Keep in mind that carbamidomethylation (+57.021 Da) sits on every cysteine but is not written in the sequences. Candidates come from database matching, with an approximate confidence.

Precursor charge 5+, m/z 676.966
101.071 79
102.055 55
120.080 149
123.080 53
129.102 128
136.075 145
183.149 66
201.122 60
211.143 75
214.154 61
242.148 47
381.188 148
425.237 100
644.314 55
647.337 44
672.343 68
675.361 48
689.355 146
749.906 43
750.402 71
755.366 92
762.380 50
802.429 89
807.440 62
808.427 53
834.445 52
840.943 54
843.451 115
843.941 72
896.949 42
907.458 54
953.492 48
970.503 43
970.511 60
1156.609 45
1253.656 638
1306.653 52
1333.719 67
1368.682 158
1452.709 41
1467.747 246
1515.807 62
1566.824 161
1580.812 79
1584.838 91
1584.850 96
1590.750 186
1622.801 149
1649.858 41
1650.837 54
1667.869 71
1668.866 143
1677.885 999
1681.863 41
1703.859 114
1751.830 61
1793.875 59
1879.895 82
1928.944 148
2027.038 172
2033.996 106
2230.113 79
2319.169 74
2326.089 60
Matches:
1. QIAAKIDSIPHLNNSTPLVDPSVYGYGVQKR (90%)
PTMs: none | Elemental formula: C151H242N42O46 | Share of listed intensity explained: 48% | Backbone bonds with an ion: 9 of 30 | Order taken from the database: Q1-I2, A3-N14, S15-T16, P17-L18, S22-V23, G25-R31
Matched peaks:
- y7, 807.440
- y8, 970.511
- y10, 1156.609
- y11, 1253.656
- y12, 1368.682
- y13, 1467.747
- y15, 1677.885
- b2, 242.148
- b14, 1515.807
- b14-17^2+, 749.906
- b15-18, 1584.850
- b16-18^2+, 843.451
- b16-17^2+, 843.941
- a1, 101.071
- a2, 214.154
- int. IP-28, 183.149
- int. SI, 201.122
- int. IP, 211.143
- int. PLVD, 425.237
- imm(Y), 136.075
- b14-17^2+ iso1, 750.402

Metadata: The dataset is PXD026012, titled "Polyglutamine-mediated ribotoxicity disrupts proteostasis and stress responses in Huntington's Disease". The study's record names Homo sapiens and Mus musculus. Polysome or detergent-resistant aggregate proteins precipitated with methanol-chloroform, reduced, alkylated and trypsin digested in urea. Peptides were separated by nanoLC on a C18 EASY-Spray column and analysed by data-dependent MS/MS on a Q Exactive Plus or Orbitrap Elite. The sample: method: HCD, Orbitrap MS/MS peak list (MaxQuant). Peptides were produced with trypsin as the protease. Where isotope peaks gave a fragment's charge, it was converted to its singly charged m/z.